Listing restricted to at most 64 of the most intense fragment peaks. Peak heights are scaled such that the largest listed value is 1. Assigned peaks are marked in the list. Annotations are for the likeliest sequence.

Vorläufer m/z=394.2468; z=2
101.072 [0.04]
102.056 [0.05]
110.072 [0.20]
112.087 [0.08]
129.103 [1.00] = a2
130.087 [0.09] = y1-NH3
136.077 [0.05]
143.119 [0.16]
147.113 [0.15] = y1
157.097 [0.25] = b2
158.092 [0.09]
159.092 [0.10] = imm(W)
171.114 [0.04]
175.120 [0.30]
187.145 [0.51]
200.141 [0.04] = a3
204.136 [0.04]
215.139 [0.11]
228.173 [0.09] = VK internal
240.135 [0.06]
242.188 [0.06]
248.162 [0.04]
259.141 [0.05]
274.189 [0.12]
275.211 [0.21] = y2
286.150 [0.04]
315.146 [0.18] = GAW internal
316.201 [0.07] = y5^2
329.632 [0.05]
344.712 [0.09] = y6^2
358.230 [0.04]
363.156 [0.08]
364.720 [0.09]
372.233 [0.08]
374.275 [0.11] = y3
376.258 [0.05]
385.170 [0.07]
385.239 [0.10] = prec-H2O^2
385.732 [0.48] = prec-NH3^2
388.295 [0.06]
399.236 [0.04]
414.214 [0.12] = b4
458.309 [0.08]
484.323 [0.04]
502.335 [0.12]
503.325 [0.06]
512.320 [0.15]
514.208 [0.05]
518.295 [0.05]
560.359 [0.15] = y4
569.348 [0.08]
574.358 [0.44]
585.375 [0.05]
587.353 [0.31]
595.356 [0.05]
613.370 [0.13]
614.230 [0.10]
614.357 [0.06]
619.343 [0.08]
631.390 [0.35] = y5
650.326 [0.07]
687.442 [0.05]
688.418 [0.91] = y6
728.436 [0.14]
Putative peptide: VGAWVKK (confident, 99%)
Theoretical neutral mass: 786.4752 Da; Precursor mass error: +4.9 ppm; Matched intensity: 49%; Taxon: Acididesulfobacillus acetoxydans; Measured neutral mass: 786.479 Da; Residues the ladder does not order: none

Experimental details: The sample comes from Acididesulfobacillus acetoxydans. Sample conditions: strain: DSM 29876; material: cells; medium: anoxic basal medium with glycerol and yeast extract; time: mid-exponential phase; treatment: nitrate as electron acceptor (20 mM nitrate). For digestion, trypsin was used. Acquired on Orbitrap Exploris 480 with HCD.